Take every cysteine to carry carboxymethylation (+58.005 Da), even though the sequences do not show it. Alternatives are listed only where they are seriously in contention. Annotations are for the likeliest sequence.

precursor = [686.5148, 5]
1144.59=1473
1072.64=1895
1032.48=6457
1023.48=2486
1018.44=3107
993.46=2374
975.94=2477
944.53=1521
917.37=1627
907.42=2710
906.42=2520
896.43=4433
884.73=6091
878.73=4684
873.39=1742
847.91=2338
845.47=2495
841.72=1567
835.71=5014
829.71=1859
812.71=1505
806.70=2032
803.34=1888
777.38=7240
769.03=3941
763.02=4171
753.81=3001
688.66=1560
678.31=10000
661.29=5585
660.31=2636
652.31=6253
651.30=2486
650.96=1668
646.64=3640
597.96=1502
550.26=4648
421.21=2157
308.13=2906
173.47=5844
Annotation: 308.13 is y2; 421.21 is y3; 550.26 is y4; 678.31 is y5; 777.38 is y6; 906.42 is y7; 993.46 is y8; 753.81 is b12^2+; 907.42 is b15^2+; 975.94 is b16^2+; 650.96 is b16^3+; 1032.48 is b17^2+; 688.66 is b17^3+; 769.03 is b20^3+; 812.71 is b21^3+; 841.72 is b22^3+; 884.73 is b23^3+; 660.31 is y5-18; 661.29 is y5-17; 1023.48 is b17-18^2+; 651.30 is b16^3+ isotope
Sequence: ESEKQNYLSEHCPPLHLPGSMSEVQELCK
Certainty: 90%
Not ruled out: none
PTMs: only the fixed ones | Theoretical neutral mass: 3427.5370 Da | Mass error: +0.2 ppm | Matched intensity: 57% | Backbone bonds with an ion: 12 of 28 | Neutral mass: 3427.538 Da | Order taken from the database: E1-C12, P13-L15, P18-S20, C28-K29

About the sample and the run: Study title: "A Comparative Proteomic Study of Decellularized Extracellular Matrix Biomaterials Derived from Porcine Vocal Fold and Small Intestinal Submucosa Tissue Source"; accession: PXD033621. The specimen is from Sus scrofa. Conditions of this sample: material: vocal fold; treatment: native (not decellularized). Peptides were produced with trypsin as the protease. Spectra were acquired on Orbitrap Fusion.